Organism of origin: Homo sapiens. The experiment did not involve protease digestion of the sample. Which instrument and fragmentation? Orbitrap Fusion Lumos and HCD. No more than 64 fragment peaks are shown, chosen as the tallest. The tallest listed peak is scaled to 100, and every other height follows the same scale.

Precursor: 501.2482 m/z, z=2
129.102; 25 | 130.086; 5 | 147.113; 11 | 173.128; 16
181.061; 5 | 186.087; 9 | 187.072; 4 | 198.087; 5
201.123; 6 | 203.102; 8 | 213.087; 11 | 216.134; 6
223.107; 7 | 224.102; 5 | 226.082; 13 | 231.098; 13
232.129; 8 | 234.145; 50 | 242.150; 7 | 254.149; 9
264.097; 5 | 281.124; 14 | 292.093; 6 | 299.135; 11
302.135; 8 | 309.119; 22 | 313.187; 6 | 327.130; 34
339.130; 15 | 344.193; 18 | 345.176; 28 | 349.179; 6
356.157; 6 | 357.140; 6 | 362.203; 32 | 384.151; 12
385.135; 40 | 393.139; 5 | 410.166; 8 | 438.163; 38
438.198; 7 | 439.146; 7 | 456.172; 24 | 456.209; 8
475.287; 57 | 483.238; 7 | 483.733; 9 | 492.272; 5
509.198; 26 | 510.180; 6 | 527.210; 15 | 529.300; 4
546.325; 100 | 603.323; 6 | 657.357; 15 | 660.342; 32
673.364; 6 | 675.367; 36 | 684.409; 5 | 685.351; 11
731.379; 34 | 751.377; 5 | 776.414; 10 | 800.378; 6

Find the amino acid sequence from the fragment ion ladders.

The 2+ precursor ion, m/z 501.2482, has neutral mass 1000.482 Da.

In the y series, reading runs from the C-terminus and begins at water plus a proton (19.018):
y1 147.113: +128.095 = K
y2 234.145: +87.032 = S
y3 362.203: +128.058 = Q
y4 475.287: +113.084 = L/I
y5 546.325: +71.038 = A
y6 675.367: +129.042 = E
y7 776.414: +101.047 = T
Spacing between the final y ion and MH+: 225.08 = unidentified residues

b ladder from the N-terminus, baseline proton = 1.007:
b 226.082: +225.075 = unidentified residues
b 327.130: +101.048 = T
b 456.172: +129.042 = E
b 527.210: +71.038 = A

Combined: {225.075}TEALQSK. These steps give only the mass of each gap. Read L as L or I.

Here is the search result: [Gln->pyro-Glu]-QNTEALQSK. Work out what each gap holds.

- [Gln->pyro-Glu]-QN: calculated 225.075, observed 225.075
Total: 1000.483 Da calculated, 1000.482 Da from the precursor.

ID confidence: near certain, 99%
Assigned peaks: 147.113 y1, 234.145 y2, 362.203 y3, 475.287 y4, 546.325 y5, 675.367 y6, 776.414 y7, 226.082 b2, 327.130 b3, 456.172 b4, 527.210 b5, 129.102 y1-18, 130.086 y1-17, 216.134 y2-18, 344.193 y3-18, 345.176 y3-17, 529.300 y5-17, 657.357 y6-18, 309.119 b3-18, 438.163 b4-18, 439.146 b4-17, 509.198 b5-18, 510.180 b5-17, 198.087 a2, 299.135 a3, 203.102 TE-28 internal, 213.087 TE-18 internal, 231.098 TE internal, 242.150 LQ internal, 302.135 TEA internal, 313.187 ALQ internal